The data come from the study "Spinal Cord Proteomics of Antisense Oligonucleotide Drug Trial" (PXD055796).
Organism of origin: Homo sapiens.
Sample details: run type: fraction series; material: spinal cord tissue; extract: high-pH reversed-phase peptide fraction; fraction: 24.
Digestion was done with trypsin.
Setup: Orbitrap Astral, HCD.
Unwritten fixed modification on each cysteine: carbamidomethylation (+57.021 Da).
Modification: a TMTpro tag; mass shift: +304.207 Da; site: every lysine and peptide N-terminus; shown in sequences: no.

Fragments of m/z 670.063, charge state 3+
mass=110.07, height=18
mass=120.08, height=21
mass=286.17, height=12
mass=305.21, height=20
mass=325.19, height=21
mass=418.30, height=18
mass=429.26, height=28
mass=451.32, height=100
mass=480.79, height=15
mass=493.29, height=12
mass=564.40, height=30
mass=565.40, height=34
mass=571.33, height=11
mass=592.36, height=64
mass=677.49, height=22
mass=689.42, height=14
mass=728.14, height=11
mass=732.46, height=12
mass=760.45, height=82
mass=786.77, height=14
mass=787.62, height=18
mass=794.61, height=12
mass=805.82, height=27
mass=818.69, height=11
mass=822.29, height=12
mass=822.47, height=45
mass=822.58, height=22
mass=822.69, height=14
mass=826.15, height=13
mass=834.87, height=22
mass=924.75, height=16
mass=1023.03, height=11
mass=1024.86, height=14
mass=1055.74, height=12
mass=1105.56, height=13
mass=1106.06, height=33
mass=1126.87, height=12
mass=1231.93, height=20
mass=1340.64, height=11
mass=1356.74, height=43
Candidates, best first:
#1 TSVPAPLNSCLLK	99%
Modifications: only the fixed ones
Formula: C77[13C]14H156N18[15N]4O25S
Monoisotopic mass: 2007.1684 Da
Explained intensity: 40%
Bonds covered: 7 of 12
Organism: Homo sapiens
Order taken from the database: T1-S2, P6-C10
Fragment matches:
- 451.32: y1 +K
- 564.40: y2 +L
- 677.49: y3 +L
- 493.29: b2 +TS
- 592.36: b3 +V
- 689.42: b4 +P
- 760.45: b5 +A
- 732.46: a5
- 325.19: internal-PLN
- 305.21: tag ion